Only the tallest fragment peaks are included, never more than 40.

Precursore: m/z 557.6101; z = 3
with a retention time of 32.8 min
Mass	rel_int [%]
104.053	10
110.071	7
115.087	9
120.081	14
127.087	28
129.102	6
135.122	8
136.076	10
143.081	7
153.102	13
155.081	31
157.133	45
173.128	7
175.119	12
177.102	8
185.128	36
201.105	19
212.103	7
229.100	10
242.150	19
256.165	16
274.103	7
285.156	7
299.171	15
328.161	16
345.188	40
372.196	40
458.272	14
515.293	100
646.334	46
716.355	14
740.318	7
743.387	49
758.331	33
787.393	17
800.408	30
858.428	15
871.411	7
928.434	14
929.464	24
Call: GP[Oxidation]KGETGDIGPMGLP[Oxidation]GR - 50%
Neutral mass: 1669.808 Da
Fragment ions: y1 175.119, y3 345.188, y4 458.272, y5 515.293, y6 646.334, y7 743.387, y7(2+) 372.196, y8 800.408, b3 299.171, b8 758.331, b9 871.411, b10 928.434, y3-NH3 328.161, b8-H2O 740.318, a2 143.081, internal GP-CO 127.087, internal GP 155.081, internal PM-CO 201.105, internal PM 229.100, internal P[Oxidation]K 242.150, internal TGD 274.103, immonium M 104.053

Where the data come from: Sample organism: Mus musculus. Sample conditions: treatment: pulsed SILAC heavy lysine diet. The protein sample was treated with trypsin for digestion. Peptides were fragmented with HCD.